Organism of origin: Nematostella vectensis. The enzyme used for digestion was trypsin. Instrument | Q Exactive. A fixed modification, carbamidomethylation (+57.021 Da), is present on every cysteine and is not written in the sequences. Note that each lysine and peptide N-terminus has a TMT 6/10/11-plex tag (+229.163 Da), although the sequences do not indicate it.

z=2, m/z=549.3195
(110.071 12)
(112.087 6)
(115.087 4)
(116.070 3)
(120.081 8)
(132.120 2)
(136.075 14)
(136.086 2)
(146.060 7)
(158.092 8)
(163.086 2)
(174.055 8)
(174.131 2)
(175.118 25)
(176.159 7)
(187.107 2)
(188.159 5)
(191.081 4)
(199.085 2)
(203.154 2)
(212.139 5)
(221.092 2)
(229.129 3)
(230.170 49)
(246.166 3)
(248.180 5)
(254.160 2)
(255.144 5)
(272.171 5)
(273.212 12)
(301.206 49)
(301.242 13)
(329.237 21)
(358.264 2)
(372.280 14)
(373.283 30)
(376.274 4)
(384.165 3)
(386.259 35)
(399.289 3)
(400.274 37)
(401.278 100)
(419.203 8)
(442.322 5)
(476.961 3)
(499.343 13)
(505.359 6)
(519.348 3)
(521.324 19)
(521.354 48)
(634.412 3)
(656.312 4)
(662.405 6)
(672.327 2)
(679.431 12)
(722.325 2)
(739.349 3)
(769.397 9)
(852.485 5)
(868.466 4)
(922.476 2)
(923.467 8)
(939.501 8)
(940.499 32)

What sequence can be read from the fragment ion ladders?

In neutral form, the 2+ precursor at m/z 549.3195 has a mass of 1096.624 Da.

From a start of water plus a proton (19.018), the y ions read from the C-terminal end:
y1 175.118: +156.100 = R
y 656.312: +481.194 = an unassigned stretch
y 769.397: +113.085 = L/I
Subtracting the last y ion from MH+: 328.23 = V with the terminal +229.16

b series read N-terminus first; origin at a proton (1.007):
b1 329.237: +328.230 = V with the terminal +229.16
b2 442.322: +113.085 = L/I
b3 499.343: +57.021 = G
b4 662.405: +163.062 = Y
b5 852.485: +190.080 = W(+3.99)
Gap between the last b ion and the whole peptide (MH+, less water): 227.14 = perhaps A + R, or L/I + N, or Q + V (order unknown)

Between the cleavages of b 852.485 and y 175.118, by the precursor mass: 71.04 = A

The peptide VIGYW[+3.9949]AR is the match, with a theoretical mass of 1096.623 Da. The mass differences alone cannot distinguish L from I.

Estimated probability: 0.90
Fragment ions:
230.170: whole tag
175.118: y1
329.237: b1
136.075: immonium Y
301.242: a1
499.343: b3
769.397: y6
419.203: y3-17
158.092: y1-17
662.405: b4
112.087: immonium R-17
852.485: b5
442.322: b2
656.312: y5
634.412: a4
229.129: y2-17